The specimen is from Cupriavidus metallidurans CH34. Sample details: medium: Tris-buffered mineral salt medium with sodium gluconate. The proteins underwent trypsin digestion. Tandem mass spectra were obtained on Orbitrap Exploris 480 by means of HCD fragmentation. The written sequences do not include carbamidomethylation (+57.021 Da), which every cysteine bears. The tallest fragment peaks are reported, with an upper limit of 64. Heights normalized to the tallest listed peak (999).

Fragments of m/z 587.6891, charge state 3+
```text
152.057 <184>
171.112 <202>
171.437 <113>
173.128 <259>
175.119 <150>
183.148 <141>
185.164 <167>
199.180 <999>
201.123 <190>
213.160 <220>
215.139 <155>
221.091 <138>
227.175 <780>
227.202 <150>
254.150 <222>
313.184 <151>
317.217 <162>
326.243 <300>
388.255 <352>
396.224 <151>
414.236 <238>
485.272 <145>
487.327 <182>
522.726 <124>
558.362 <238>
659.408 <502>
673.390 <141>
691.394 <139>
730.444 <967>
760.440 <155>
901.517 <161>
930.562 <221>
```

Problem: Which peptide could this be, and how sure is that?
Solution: ILVLTGYASIATAVAAVK
Estimated confidence: confident, 99%

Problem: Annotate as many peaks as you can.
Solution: 317.217 y3 | 388.255 y4 | 487.327 y5 | 558.362 y6 | 659.408 y7 | 730.444 y8 | 930.562 y10 | 227.175 b2 | 326.243 b3 | 199.180 a2 | 171.112 int AV | 173.128 int SI-CO | 185.164 int LV-CO | 201.123 int SI | 213.160 int LV | 215.139 int LT | 221.091 int GY

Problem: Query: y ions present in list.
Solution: y3, y4, y5, y6, y7, y8 and y10.

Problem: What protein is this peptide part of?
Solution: RegA, response regulator containing a Fis-type DNA-binding domain (regA, Q1LS55), residues 85 to 102.

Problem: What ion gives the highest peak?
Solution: m/z 199.180, ion a2, the first 2 residues (IL), charge 1+, minus CO.

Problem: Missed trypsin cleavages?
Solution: Missed cleavages: none.